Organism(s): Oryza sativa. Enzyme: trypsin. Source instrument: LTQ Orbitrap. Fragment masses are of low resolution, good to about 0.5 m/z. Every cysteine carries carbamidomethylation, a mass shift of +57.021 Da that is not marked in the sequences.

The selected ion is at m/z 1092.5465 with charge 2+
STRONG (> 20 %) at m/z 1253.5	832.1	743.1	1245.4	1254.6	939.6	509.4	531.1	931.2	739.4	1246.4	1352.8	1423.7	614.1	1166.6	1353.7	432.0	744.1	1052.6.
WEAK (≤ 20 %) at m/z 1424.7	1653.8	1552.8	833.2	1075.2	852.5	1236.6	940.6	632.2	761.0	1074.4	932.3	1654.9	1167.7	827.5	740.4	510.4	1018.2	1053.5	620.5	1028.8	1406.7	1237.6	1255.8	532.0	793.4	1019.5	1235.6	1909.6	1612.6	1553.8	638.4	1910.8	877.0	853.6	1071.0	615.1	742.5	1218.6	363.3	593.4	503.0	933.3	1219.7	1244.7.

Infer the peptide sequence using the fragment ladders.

A neutral mass of 2183.078 Da follows from the precursor at m/z 1092.5465 with charge 2+.

y ladder from the C-terminus, baseline water + proton = 19.018:
y 509.4: +490.4 = an unassigned stretch
y 638.4: +129.0 = E
y 739.4: +101.0 = T
y 852.5: +113.1 = L/I
y 939.6: +87.1 = S
y 1052.6: +113.0 = L/I
y 1166.6: +114.0 = N
y 1253.5: +86.9 = S
y 1352.8: +99.3 = V
y 1423.7: +70.9 = A
y 1552.8: +129.1 = E
y 1653.8: +101.0 = T
Subtract the last y ion from the whole peptide (MH+): 530.3 = an unassigned stretch

Series: b; read from: N-terminus; start: a proton (1.007):
b 432.0: +431.0 = an unassigned stretch
b 531.1: +99.1 = V
b 632.2: +101.1 = T
b 761.0: +128.8 = E
b 832.1: +71.1 = A
b 931.2: +99.1 = V
b 1018.2: +87.0 = S
b 1245.4: +227.2 = a gap, perhaps A + R, or K/Q + V, or L/I + N
b 1909.6: +664.2 = an unassigned stretch
Taking water and the last b ion from MH+ leaves 256.5 = possibly K/Q + K/Q

Across the two ladders, b 1909.6 to the complement of y 509.4: 233.9 = a gap, perhaps A + Y, or F + S, or H + P, or M(+15.99) + S

Sequence with mass gaps: {431.0}VTEAVSNLSLTE{233.9}{256.5}. I and L are not distinguished.

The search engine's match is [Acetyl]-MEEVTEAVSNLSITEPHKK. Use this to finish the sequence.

431.0: [Acetyl]-MEE, 431.136 by calculation
233.9: PH, 234.112 by calculation
256.5: KK, 256.190 by calculation
Total: 2183.078 Da calculated, 2183.078 Da from the precursor.

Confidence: firm
Fragment ions:
| m/z | ion |
|---|---|
| 509.4 | y4 |
| 638.4 | y5 |
| 739.4 | y6 |
| 852.5 | y7 |
| 939.6 | y8 |
| 1052.6 | y9 |
| 1166.6 | y10 |
| 1253.5 | y11 |
| 1352.8 | y12 |
| 1423.7 | y13 |
| 1552.8 | y14 |
| 1653.8 | y15 |
| 827.5 | y15(2+) |
| 877.0 | y16(2+) |
| 432.0 | b3 |
| 531.1 | b4 |
| 632.2 | b5 |
| 761.0 | b6 |
| 832.1 | b7 |
| 931.2 | b8 |
| 1018.2 | b9 |
| 1245.4 | b11 |
| 1909.6 | b17 |
| 1019.5 | b18(2+) |
| 1235.6 | y11-H2O |
| 1236.6 | y11-NH3 |
| 1406.7 | y13-NH3 |
| 614.1 | b5-H2O |
| 743.1 | b6-H2O |
| 510.4 | y4 isotope |
| 532.0 | b4 isotope |
| 615.1 | b5-H2O isotope |
| 740.4 | y6 isotope |
| 744.1 | b6-H2O isotope |
| 833.2 | b7 isotope |
| 853.6 | y7 isotope |
| 932.3 | b8 isotope |
| 940.6 | y8 isotope |
| 1053.5 | y9 isotope |
| 1167.7 | y10 isotope |
| 1237.6 | y11-NH3 isotope |
| 1246.4 | b11 isotope |
| 1254.6 | y11 isotope |
| 1353.7 | y12 isotope |
| 1424.7 | y13 isotope |
| 1553.8 | y14 isotope |
| 1654.9 | y15 isotope |
| 1910.8 | b17 isotope |